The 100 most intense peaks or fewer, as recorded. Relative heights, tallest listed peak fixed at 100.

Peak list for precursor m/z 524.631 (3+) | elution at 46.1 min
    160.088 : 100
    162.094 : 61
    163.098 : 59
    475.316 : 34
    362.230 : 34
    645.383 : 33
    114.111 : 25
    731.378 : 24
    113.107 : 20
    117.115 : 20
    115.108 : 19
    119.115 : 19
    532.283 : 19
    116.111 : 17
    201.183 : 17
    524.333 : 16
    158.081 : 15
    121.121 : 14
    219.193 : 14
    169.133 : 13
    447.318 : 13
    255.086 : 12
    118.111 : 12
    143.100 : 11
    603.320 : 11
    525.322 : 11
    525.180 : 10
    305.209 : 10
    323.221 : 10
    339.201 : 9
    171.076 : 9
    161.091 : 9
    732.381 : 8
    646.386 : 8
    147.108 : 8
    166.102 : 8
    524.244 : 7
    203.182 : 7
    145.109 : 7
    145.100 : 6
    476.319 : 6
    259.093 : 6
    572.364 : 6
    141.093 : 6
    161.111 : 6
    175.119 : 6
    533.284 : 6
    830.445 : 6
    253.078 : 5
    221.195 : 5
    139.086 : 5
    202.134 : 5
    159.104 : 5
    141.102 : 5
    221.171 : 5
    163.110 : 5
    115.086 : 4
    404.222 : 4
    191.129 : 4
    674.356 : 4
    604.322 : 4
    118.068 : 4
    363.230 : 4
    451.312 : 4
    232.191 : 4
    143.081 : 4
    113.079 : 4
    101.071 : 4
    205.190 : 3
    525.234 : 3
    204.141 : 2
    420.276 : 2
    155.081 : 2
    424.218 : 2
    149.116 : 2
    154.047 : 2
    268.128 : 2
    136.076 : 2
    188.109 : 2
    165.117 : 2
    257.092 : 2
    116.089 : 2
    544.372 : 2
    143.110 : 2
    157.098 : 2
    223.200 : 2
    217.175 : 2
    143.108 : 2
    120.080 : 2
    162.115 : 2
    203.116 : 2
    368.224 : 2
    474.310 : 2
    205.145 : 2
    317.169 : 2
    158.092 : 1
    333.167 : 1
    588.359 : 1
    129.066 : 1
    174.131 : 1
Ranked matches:
  (itraq8)-GIP(ox)GPVGAAGATGAR (0.70)
Observed mass: 1570.871 Da
Identified fragments:
| m/z | ion |
|---|---|
| 113.107 | tag reporter |
| 114.111 | tag reporter |
| 115.108 | tag reporter |
| 116.111 | tag reporter |
| 117.115 | tag reporter |
| 118.111 | tag reporter |
| 119.115 | tag reporter |
| 121.121 | tag reporter |
| 158.092 | y1-NH3 |
| 175.119 | y1 |
| 268.128 | int P(ox)GP |
| 305.209 | intact tag |
| 362.230 | b1 |
| 363.230 | b1 M+1 |
| 404.222 | y4 |
| 424.218 | int P(ox)GPVG |
| 447.318 | a2 |
| 475.316 | b2 |
| 476.319 | b2 M+1 |
| 532.283 | y6 |
| 533.284 | y6 M+1 |
| 588.359 | b3 |
| 603.320 | y7 |
| 604.322 | y7 M+1 |
| 645.383 | b4 |
| 646.386 | b4 M+1 |
| 674.356 | y8 |
| 731.378 | y9 |
| 732.381 | y9 M+1 |
| 830.445 | y10 |

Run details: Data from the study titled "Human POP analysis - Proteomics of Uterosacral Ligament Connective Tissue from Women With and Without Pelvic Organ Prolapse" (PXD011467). Source organism: Homo sapiens. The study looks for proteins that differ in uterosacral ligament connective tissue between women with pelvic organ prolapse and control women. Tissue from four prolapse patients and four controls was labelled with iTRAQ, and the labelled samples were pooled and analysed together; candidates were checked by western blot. Sample conditions: material: uterosacral ligament connective tissue. The digestion used trypsin. Analysis was carried out on Q Exactive.